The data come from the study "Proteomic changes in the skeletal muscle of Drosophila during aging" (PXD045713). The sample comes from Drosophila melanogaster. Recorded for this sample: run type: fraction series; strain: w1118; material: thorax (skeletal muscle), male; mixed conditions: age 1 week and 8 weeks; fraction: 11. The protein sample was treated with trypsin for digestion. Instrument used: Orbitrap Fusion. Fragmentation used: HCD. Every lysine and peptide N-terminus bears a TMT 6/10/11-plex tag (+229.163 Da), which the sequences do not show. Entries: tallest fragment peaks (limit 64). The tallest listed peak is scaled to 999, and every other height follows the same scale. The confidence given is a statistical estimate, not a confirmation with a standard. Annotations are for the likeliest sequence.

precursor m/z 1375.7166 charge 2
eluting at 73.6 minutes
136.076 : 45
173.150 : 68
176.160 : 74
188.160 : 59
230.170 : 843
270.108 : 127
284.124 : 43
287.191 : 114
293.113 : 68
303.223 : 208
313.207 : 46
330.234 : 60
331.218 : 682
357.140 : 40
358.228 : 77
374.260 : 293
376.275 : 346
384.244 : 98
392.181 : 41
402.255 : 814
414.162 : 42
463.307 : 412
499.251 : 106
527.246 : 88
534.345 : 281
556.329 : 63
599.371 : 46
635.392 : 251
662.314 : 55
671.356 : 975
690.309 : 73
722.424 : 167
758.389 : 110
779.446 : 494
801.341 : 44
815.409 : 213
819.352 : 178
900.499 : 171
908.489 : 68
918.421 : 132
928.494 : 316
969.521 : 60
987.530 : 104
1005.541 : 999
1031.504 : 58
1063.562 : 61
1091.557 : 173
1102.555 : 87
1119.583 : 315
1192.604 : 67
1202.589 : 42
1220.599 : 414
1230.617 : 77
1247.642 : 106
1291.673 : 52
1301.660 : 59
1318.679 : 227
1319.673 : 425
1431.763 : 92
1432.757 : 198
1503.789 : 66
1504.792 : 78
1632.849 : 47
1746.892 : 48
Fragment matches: y1 = 376.275, y2 = 463.307, y3 = 534.345, y4 = 635.392, y5 = 722.424, y6 = 779.446, y7 = 908.489, y8 = 1005.541, y9 = 1119.583, y10 = 1247.642, y11 = 1318.679, y12 = 1431.763, b1 = 331.218, b2 = 402.255, b4 = 556.329, b5 = 671.356, b6 = 758.389, b7 = 815.409, b8 = 928.494, b9 = 1091.557, b10 = 1220.599, b11 = 1319.673, b12 = 1432.757, b13 = 1503.789, y8-H2O = 987.530, y9-NH3 = 1102.555, y10-NH3 = 1230.617, b2-H2O = 384.244, b10-H2O = 1202.589, b11-H2O = 1301.660, a1 = 303.223, a2 = 374.260, a8 = 900.499, a9 = 1063.562, a10 = 1192.604, a11 = 1291.673, internal-PGD = 270.108, internal-PEG = 284.124, internal-YE = 293.113, internal-PGDS = 357.140, internal-YEV = 392.181, internal-PGDSG = 414.162, internal-PGDSGL = 527.246, immonium Y = 136.076, cleaved tag = 230.170, b13 isotope = 1504.792
Best hit: TAPGDSGLYEVIAQNPEGSTASK
Match confidence: 0.99
Mods: only the fixed ones
Formula: C113[13C]8H194N28[15N]2O42
Calculated monoisotopic mass: 2749.4176 Da
Precursor mass error: +0.4 ppm
Order not fixed by the main ion series: P3-G4